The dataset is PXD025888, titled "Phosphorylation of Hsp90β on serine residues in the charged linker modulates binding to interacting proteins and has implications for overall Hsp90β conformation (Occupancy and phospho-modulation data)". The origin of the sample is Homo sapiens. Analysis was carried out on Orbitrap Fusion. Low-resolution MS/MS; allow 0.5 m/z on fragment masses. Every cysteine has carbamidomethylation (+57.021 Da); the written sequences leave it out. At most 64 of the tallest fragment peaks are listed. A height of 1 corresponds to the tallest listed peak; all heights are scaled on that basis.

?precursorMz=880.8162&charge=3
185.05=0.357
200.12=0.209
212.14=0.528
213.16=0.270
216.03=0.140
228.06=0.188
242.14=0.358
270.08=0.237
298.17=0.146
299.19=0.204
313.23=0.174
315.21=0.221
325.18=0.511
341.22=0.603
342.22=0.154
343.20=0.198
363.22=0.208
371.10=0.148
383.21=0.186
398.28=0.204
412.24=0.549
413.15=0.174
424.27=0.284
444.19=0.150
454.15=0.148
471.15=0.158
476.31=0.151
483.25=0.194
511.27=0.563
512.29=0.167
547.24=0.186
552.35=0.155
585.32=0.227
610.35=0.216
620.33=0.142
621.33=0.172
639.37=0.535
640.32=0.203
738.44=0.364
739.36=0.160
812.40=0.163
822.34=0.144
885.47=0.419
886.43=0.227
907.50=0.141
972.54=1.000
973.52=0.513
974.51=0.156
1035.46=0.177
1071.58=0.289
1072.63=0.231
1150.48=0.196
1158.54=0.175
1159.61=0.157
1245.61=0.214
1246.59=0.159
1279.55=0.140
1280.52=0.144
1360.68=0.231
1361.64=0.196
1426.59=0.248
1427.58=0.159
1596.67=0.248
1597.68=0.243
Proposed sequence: VLQAVVDSLQGGLDSSVSFVSQVLGK(+8)
Certainty: firm, 99%
Mass error: +0.2 ppm
Share of listed intensity explained: 64%
Organism: Homo sapiens
Neutral mass: 2639.427 Da
Order not fixed by the main ion series: V1-Q3, L9-L13, G25-K26
Fragment assignments: 212.14: y2 | 325.18: y3 | 424.27: y4 | 552.35: y5 | 639.37: y6 | 738.44: y7 | 885.47: y8 | 972.54: y9 | 1071.58: y10 | 1245.61: y12 | 1360.68: y13 | 341.22: b3 | 412.24: b4 | 511.27: b5 | 610.35: b6 | 363.22: b7^2 | 812.40: b8 | 621.33: y6-18 | 907.50: b9-18 | 1035.46: b10-18 | 185.05: a2 | 313.23: a3 | 1150.48: y23^2 or b12-17 | 1158.54: y11 or b23^2 | 413.15: b4 isotope | 512.29: b5 isotope | 640.32: y6 isotope | 739.36: y7 isotope | 886.43: y8 isotope | 973.52: y9 isotope | 1072.63: y10 isotope | 1246.59: y12 isotope | 1361.64: y13 isotope